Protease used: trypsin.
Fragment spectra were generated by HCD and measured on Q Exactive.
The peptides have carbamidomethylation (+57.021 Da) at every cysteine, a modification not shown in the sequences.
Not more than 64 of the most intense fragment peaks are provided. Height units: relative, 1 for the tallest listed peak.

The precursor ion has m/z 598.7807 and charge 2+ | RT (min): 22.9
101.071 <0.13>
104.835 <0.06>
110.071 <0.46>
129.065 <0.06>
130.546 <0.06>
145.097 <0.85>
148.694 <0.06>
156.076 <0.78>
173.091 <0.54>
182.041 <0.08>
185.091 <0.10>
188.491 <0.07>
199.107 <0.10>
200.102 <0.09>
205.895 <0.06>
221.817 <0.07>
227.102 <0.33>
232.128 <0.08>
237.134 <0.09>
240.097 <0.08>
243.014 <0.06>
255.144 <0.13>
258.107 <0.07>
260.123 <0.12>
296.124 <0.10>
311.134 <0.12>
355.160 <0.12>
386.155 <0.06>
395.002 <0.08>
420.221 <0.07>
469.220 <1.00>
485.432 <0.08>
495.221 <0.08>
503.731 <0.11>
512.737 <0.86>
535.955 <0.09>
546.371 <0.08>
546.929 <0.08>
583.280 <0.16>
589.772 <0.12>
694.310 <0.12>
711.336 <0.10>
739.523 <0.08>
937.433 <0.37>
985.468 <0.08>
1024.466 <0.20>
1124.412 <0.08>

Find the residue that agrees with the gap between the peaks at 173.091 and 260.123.
It works out to 87.032, which fits serine (S) (residue mass 87.032).

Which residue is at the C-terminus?
It is histidine (H).

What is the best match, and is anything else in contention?
TASPEQAQEVH
Match probability: 0.99
Also possible: -

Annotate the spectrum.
[(101.071, "immonium Q"), (110.071, "immonium H"), (145.097, "a2"), (156.076, "y1"), (173.091, "b2"), (185.091, "int SP"), (199.107, "int PE-CO"), (200.102, "int QA"), (227.102, "int PE"), (232.128, "a3"), (237.134, "y2-H2O"), (240.097, "int EQ-H2O"), (255.144, "y2"), (258.107, "int EQ"), (260.123, "b3"), (355.160, "int PEQ"), (469.220, "y8(2+)"), (495.221, "y4-NH3"), (503.731, "y9-H2O(2+)"), (512.737, "y9(2+)"), (583.280, "y5"), (589.772, "p-H2O(2+)"), (694.310, "y6-NH3"), (711.336, "y6"), (937.433, "y8"), (1024.466, "y9")]

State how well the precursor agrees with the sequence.
Theory gives m/z 598.7807; the error is then -0.1 ppm.

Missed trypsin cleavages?
Missed sites: 0.

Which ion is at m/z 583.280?
m/z 583.280 is due to y5, that is, the last 5 residues (AQEVH), charge 1+.

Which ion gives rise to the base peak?
The peak at m/z 469.220 comes from y8(2+), that is, the last 8 residues (PEQAQEVH), charge 2+.